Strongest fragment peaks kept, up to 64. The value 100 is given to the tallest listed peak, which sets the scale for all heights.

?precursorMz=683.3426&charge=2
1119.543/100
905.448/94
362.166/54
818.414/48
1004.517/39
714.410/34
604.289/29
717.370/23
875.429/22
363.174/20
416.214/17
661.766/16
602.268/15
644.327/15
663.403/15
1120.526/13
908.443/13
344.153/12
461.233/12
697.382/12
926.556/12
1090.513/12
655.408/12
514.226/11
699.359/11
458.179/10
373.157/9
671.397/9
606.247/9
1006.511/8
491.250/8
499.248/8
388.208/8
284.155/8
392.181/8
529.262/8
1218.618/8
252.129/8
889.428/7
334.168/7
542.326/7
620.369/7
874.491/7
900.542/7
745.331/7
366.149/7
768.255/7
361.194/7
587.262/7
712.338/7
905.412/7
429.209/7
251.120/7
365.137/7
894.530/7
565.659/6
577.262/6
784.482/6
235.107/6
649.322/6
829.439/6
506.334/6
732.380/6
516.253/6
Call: FVDVSTLNVEDK, 99%
PTMs: none
Elemental formula: C60H96N14O22
Monoisotopic mass: 1364.6824 Da
Matched intensity: 48%
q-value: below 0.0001
Measured neutral mass: 1364.671 Da
Peptide ends: one end was not made by the enzyme
Fragment ions: 334.168 [a3]; 344.153 [b3-H2O]; 362.166 [b3]; 461.233 [b4]; 587.262 [y5-NH3]; 604.289 [y5]; 649.322 [b6]; 699.359 [y6-H2O]; 717.370 [y6]; 818.414 [y7]; 905.448 [y8]; 1004.517 [y9]; 1119.543 [y10]; 1218.618 [y11]

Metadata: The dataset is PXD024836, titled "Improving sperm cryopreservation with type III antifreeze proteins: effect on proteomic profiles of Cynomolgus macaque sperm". The sample: organism: Macaca fascicularis; material: sperm. For digestion, trypsin was used. Acquisition instrument: timsTOF Pro.